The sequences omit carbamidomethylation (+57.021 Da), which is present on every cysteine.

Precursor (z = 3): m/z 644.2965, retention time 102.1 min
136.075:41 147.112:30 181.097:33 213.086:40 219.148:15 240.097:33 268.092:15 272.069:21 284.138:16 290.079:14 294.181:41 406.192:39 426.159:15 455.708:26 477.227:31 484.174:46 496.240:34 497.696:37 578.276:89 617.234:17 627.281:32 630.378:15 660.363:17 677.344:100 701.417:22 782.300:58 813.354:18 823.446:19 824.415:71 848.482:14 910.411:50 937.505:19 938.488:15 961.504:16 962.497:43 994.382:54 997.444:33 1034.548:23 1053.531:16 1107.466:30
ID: CWHPSNPDLFVTASGDK [very strong]
Chemical formula: C85H123N23O27S
Calculated mass: 1929.8679 Da
Precursor mass error: -0.1 ppm
Cleavages seen: 9 of 16
Protein match: THO complex subunit 3 (THOC3, Q96J01)
Residues: 106-122
Protein's organism: Homo sapiens
Residues the ladder does not order: C1-H3, P4-N6, P7-D8, S14-D16
Ions assigned: 147.112 (y1), 406.192 (y4), 477.227 (y5), 578.276 (y6), 677.344 (y7), 824.415 (y8), 937.505 (y9), 484.174 (b3), 782.300 (b6), 994.382 (b8), 497.696 (b8 2+), 1107.466 (b9), 213.086 (PD internal)
Likely also present: ECSPWMSDFK, 2+, precursor 643.76. Ions: 290.079 (b2), 294.181 (y2), 496.240 (y4), 627.281 (y5), 813.354 (y6), 910.411 (y7), 997.444 (y8)

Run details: The origin of the sample is Homo sapiens. The sample: strain: K562; treatment: none (nuclear proteome); extract: nuclear extract, FASP digest; method: label-free, SAX fractionation; fraction: SAX pH 6. Dissociation method: HCD.